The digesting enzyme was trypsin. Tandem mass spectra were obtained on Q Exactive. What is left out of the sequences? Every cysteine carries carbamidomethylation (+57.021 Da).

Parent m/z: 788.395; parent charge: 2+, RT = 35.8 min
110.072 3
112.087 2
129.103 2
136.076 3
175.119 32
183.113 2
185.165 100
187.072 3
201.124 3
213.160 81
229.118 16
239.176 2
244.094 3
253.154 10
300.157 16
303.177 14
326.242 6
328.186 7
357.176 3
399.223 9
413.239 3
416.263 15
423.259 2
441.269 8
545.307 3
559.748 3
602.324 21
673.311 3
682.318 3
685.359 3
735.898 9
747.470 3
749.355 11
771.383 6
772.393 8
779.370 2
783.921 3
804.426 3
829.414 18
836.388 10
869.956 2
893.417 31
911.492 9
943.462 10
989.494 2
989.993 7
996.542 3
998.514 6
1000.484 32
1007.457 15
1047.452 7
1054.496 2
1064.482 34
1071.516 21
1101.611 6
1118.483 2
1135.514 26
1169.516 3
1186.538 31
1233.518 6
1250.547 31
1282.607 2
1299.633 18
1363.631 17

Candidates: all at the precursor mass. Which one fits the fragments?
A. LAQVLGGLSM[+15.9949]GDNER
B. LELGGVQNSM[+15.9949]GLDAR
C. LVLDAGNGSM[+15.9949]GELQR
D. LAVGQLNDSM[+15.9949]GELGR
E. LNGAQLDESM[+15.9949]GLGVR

Answer: C
Matched ions (b and y): 1 for A, 3 for B, 17 for C, 1 for D and 1 for E.

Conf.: 99%
Annotation:
112.09  immonium R-NH3
175.12  y1
185.17  a2
187.07  internal DA
201.12  internal LD-CO
213.16  b2
229.12  internal LD
244.09  internal DAG
300.16  internal LDA
303.18  y2
326.24  b3
328.19  internal VLD
357.18  internal LDAG
399.22  internal VLDA
416.26  y3
423.26  b4-H2O
441.27  b4
545.31  y4
559.75  y11-NH3(2+)
602.32  y5
673.31  y13-H2O(2+)
682.32  y13(2+)
685.36  y6-CH4SO
749.36  y6
772.39  y7-CH4SO
829.41  y8-CH4SO
836.39  y7
893.42  y8
943.46  y9-CH4SO
1000.48  y10-CH4SO
1007.46  y9
1047.45  y10-NH3
1064.48  y10
1071.52  y11-CH4SO
1118.48  y11-NH3
1135.51  y11
1186.54  y12-CH4SO
1233.52  y12-NH3
1250.55  y12
1299.63  y13-CH4SO
1363.63  y13